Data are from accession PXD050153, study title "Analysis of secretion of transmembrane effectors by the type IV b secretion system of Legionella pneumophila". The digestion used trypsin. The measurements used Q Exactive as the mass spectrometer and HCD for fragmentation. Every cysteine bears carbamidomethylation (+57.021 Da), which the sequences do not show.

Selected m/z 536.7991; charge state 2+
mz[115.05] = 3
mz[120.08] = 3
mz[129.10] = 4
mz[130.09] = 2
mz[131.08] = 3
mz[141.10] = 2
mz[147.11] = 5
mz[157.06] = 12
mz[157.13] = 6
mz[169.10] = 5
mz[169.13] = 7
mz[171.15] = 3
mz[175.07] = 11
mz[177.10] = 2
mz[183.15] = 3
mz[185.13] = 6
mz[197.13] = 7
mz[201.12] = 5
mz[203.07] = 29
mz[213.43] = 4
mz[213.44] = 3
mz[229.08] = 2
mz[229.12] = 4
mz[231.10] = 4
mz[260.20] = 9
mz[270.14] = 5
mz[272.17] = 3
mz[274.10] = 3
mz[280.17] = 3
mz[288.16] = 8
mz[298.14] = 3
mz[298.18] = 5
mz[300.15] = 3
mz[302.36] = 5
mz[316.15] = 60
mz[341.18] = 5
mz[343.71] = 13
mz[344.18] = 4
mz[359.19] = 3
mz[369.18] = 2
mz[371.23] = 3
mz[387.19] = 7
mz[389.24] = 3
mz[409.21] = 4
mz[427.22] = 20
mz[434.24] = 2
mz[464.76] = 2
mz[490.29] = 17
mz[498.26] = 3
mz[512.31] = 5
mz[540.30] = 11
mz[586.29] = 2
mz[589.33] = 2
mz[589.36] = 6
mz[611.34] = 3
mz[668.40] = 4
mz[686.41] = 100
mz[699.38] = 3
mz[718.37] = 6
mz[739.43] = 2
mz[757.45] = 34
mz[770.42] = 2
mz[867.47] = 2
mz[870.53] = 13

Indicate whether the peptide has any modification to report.
No, none to report.

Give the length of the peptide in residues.
It has 10 residues.

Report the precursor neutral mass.
1071.584 Da. Working: subtract the proton mass 1.00728 from the m/z, then multiply by 2.

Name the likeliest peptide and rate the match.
{"SDLAPVTELK": 0.99}

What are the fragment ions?
y1	147.11
y2	260.20
y3	389.24
y4	490.29
y5	589.36
y6	686.41
y6^2	343.71
y7	757.45
y8	870.53
b2	203.07
b3	316.15
b4	387.19
y1-H2O	129.10
y1-NH3	130.09
y3-H2O	371.23
y6-H2O	668.40
y7-H2O	739.43
b3-H2O	298.14
b4-H2O	369.18
a2	175.07
a3	288.16
a4	359.19
int AP-CO	141.10
int LA-CO	157.13
int AP	169.10
int PV-CO	169.13
int LA	185.13
int PV	197.13
int VT	201.12
int DL	229.12
int TE	231.10
int PVT-H2O	280.17
int PVT	298.18
int DLA	300.15
int TEL	344.18
int PVTE	427.22
int PVTEL	540.30

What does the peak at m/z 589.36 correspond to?
The ion observed at m/z 589.36 is y5. It represents the last 5 residues (VTELK), charge 1+.

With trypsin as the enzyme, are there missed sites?
It has none.